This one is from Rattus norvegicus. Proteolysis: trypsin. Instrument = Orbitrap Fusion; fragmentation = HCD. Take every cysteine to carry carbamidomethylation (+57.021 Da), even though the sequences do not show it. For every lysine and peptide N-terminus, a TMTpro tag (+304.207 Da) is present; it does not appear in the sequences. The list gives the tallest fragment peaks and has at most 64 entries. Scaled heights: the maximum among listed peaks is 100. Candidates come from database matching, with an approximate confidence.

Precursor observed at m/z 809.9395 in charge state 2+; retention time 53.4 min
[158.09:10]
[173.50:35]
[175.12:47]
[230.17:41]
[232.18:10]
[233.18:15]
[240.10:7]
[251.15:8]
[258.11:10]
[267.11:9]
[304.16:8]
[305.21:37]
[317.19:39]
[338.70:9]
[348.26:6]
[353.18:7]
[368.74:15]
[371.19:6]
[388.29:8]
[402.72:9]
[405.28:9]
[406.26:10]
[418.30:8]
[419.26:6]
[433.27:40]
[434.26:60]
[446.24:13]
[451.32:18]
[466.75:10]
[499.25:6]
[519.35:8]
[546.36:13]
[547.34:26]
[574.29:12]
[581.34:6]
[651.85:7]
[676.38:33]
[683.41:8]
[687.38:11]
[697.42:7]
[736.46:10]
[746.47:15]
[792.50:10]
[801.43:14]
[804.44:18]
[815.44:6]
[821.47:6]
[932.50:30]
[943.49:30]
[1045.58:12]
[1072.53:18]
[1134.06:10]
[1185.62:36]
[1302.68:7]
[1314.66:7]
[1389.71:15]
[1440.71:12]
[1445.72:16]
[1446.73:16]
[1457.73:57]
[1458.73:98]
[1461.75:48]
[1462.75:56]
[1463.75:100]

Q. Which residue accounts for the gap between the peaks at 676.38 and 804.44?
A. The distance between the peaks is 128.06, which fits the residue mass of glutamine (Q), 128.06.

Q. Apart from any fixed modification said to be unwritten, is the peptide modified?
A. Modifications to report: none.

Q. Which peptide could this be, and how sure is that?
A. ELEQQLQEAAR (very high)

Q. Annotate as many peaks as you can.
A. 434.26 -> b1, 175.12 -> y1, 317.19 -> y3, 305.21 -> whole tag, 1185.62 -> y10, 676.38 -> b3, 943.49 -> y8, 932.50 -> b5, 547.34 -> b2, 804.44 -> b4, 1072.53 -> y9, 801.43 -> prec-NH3++, 446.24 -> y4, 574.29 -> y5, 1045.58 -> b6, 687.38 -> y6, 158.09 -> y1-NH3, 406.26 -> a1, 519.35 -> a2, 353.18 -> internal-LEQ-H2O, 1302.68 -> b8, 371.19 -> internal-LEQ, 499.25 -> internal-LEQQ, 815.44 -> y7

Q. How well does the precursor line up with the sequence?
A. The calculated m/z comes out at 809.9396, for an error of -0.1 ppm.

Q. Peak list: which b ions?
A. b1, b2, b3, b4, b5, b6 and b8.

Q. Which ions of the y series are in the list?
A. y1, y3, y4, y5, y6, y7, y8, y9 and y10.

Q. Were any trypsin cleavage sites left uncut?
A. None present.